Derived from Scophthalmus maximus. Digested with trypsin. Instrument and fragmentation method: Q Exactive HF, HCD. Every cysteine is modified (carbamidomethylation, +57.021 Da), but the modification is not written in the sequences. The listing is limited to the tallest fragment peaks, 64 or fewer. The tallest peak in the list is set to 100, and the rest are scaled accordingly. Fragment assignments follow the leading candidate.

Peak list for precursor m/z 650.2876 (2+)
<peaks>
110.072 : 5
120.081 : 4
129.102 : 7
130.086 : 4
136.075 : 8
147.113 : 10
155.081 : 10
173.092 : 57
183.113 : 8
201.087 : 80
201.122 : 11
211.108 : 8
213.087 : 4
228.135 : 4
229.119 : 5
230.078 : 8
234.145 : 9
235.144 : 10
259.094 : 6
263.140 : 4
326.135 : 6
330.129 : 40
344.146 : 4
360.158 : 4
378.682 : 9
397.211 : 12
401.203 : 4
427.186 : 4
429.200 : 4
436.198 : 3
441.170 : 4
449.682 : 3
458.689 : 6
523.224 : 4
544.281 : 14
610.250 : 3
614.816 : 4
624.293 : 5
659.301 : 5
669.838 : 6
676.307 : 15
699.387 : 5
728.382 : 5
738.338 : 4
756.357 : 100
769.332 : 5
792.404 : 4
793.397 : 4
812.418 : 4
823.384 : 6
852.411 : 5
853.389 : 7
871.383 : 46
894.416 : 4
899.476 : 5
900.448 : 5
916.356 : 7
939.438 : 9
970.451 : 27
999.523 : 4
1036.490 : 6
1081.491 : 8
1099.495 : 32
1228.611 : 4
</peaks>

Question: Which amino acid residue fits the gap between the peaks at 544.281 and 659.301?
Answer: A residue mass of 115.027, that of aspartate (D), matches the observed gap of 115.020.

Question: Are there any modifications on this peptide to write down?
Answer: No modification to report.

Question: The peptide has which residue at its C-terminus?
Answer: Lysine, symbol K.

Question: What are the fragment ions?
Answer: Imm-F 120.081; y1-18 129.102; y1-17 130.086; Imm-Y 136.075; y1 147.113; a2 173.092; b2 201.087; int EV-28 201.122; int EV-18 211.108; int DP 213.087; int EV 229.119; y2 234.145; int EE 259.094; int EVD-18 326.135; b3 330.129; int EVD 344.146; int PDF 360.158; y6^2+ 378.682; y3 397.211; a4 401.203; y7-18^2+ 427.186; b4 429.200; y7^2+ 436.198; y4 544.281; int PDFYS 610.250; y5 659.301; y6 756.357; y7 871.383; y8 970.451; y9-18 1081.491; y9 1099.495

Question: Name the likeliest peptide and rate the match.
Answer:
1. AEEVDPDFYSK: very likely